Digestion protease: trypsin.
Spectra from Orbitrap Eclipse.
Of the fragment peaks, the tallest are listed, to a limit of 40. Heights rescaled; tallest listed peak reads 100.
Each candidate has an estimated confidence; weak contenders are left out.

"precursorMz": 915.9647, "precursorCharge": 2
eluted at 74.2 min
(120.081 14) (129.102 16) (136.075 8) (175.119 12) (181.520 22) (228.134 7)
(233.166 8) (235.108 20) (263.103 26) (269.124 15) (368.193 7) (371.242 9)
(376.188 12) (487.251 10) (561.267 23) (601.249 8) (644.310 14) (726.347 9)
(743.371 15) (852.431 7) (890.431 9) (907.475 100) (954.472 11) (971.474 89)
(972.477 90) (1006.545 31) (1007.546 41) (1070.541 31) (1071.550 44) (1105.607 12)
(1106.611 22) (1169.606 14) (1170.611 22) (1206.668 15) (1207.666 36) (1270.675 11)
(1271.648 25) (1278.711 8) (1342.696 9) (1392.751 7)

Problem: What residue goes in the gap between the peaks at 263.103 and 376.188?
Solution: Subtraction gives 113.085, which matches the residue mass of leucine or isoleucine (L/I) (113.084).

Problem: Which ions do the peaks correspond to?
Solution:
175.119 y1+
371.242 y3+
971.474 y9+
1070.541 y10+
1169.606 y11+
263.103 b2+
376.188 b3+
561.267 b5+
907.475 y9-CH4SO+
1006.545 y10-CH4SO+
1105.607 y11-CH4SO+
1206.668 y12-CH4SO+
644.310 b6-H2O+
743.371 b7-H2O+
235.108 a2+
269.124 int. PGN
368.193 int. VPGN
120.081 imm F
972.477 y9+ isotope

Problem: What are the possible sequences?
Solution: DFLNATVVPGNM[Oxidation]GQPVR
Certainty: very strong, 99%

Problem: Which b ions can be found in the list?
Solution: b2, b3 and b5.

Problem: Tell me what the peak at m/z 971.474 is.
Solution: m/z 971.474 corresponds to y9+, i.e. the last 9 residues (PGNMGQPVR), charge 1+.